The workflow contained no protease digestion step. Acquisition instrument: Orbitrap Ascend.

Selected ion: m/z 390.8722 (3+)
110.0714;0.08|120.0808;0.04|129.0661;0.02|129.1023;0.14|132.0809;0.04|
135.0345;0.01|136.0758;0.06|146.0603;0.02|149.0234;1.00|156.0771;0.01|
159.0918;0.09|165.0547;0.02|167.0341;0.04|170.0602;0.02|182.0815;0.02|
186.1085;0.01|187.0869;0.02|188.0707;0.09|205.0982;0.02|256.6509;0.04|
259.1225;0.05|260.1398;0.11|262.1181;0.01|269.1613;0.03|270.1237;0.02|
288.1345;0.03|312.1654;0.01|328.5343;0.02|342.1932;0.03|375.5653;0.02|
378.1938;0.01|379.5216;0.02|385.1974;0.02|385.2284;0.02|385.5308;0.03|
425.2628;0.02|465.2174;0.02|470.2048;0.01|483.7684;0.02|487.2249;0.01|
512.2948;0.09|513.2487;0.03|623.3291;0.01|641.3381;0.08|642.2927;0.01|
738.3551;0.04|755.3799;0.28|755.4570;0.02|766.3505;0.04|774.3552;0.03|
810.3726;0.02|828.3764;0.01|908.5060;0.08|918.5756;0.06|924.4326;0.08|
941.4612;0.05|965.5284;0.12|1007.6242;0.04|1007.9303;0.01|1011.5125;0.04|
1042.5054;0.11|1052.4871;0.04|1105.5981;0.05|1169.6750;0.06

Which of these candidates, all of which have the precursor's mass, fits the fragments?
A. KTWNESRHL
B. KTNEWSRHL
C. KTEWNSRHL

KTWNESRHL, option A. Match counts for b and y ions: 9 for A, 6 for B and 6 for C.

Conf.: firm, 99%
Assignments: {"immonium H": 110.0714, "immonium W": 159.0918, "y4^2": 256.6509, "y2": 269.1613, "y5-H2O^2": 312.1654, "y6^2": 378.1938, "precursor-NH3^3": 385.1974, "y3": 425.2628, "int. NESR": 487.2249, "y4": 512.2948, "b4-NH3": 513.2487, "y5-H2O": 623.3291, "y5": 641.3381, "b5-NH3": 642.2927, "y6-NH3": 738.3551, "y6": 755.3799, "y7-NH3": 924.4326, "y7": 941.4612, "y8": 1042.5054}